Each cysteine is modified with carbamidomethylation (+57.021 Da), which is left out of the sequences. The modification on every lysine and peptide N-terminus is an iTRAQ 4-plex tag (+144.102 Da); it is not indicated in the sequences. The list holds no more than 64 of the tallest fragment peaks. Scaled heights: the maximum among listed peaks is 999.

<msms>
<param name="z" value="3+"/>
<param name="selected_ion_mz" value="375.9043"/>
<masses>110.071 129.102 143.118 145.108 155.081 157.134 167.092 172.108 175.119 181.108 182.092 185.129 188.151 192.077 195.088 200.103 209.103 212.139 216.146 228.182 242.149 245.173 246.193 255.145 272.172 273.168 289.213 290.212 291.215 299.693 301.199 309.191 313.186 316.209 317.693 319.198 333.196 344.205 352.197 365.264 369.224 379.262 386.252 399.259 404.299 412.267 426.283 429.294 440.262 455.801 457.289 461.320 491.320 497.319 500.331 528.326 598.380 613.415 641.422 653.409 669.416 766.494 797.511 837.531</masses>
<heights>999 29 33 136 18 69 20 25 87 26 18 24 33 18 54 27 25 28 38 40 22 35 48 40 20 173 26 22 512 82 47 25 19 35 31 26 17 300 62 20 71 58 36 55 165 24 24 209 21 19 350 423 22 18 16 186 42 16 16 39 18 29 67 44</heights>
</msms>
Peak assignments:
ion	m/z
immonium H	110.071
tag ion	145.108
internal-AL-CO	157.134
internal-HG-CO	167.092
internal-AH-CO	181.108
internal-AL	185.129
internal-HG	195.088
internal-AH	209.103
a1	245.173
b1	273.168
y1	291.215
y4++	299.693
a2	316.209
b5++	333.196
b2	344.205
y2	404.299
a3	429.294
b3-NH3	440.262
b3	457.289
y3	461.320
a4	500.331
b4	528.326
y4	598.380
y5	669.416
Best hit: QALAHGLK
Confidence: high, 99%
Not ruled out: none found
Modified residues: only the fixed ones
Chemical formula: C45[13C]6H88N14[15N]2O12
Explained intensity: 75%
Bonds covered: 7 of 7
From protein: Aconitate hydratase, mitochondrial (Aco2, Q99KI0)
Position in protein: 402-409
Protein's organism: Mus musculus
Residues whose order the peaks leave open: none

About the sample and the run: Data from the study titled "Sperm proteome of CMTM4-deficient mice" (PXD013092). organism=Mus musculus. Experimental condition: material: sperm; itraq mix: Cmtm4 knockout and wild type. The protein sample was treated with trypsin for digestion. MS/MS acquired on Q Exactive.